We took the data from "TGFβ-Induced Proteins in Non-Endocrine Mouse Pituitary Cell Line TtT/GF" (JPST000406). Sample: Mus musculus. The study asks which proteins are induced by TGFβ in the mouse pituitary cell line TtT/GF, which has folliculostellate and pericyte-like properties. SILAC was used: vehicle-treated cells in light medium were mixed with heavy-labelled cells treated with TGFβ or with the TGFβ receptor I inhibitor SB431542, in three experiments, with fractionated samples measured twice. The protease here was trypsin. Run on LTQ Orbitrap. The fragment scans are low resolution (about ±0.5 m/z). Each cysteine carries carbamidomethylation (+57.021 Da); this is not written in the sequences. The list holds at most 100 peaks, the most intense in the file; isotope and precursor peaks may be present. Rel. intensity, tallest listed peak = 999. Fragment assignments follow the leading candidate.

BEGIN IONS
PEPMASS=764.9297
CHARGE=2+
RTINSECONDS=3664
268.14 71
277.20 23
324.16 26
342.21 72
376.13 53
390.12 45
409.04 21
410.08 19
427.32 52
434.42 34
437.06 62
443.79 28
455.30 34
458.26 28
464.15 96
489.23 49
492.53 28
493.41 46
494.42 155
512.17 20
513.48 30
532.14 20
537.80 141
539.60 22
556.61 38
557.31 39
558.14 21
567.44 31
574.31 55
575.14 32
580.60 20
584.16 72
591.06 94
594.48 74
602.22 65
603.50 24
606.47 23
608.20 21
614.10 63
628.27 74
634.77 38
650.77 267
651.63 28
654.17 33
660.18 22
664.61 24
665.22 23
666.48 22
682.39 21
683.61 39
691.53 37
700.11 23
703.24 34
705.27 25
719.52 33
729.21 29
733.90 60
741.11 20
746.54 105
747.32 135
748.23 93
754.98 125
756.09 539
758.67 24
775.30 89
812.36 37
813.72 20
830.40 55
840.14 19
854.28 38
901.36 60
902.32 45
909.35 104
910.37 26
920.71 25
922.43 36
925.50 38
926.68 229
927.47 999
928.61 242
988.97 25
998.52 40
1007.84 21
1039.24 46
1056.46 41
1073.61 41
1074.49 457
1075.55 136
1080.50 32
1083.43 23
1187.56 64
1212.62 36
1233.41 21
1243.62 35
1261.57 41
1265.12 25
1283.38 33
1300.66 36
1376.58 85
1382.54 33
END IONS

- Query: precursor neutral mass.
  1527.845 Da, which is the difference m/z − 1.00728 multiplied by 2.

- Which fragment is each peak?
  m/z 268.14: y2
m/z 628.27: y5
m/z 830.40: y7
m/z 927.47: y8
m/z 464.15: y8++
m/z 1074.49: y9
m/z 537.80: y9++
m/z 1187.56: y10
m/z 1300.66: y11
m/z 650.77: y11++
m/z 342.21: b3
m/z 455.30: b4
m/z 602.22: b5
m/z 901.36: b8
m/z 1261.57: b11
m/z 1376.58: b12
m/z 812.36: y7-H2O
m/z 909.35: y8-H2O
m/z 1056.46: y9-H2O
m/z 324.16: b3-H2O
m/z 1243.62: b11-H2O
m/z 427.32: a4
m/z 574.31: a5
m/z 756.09: precursor-H2O++
m/z 928.61: y8 13C
m/z 1075.55: y9 13C

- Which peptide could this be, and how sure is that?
  EVLLFPAMK[Label:13C(6)]PEDK[Label:13C(6)]
Posterior probability: 0.99

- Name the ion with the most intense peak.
  The ion at m/z 927.47 is y8, corresponding to the last 8 residues (PAMKPEDK), charge 1+.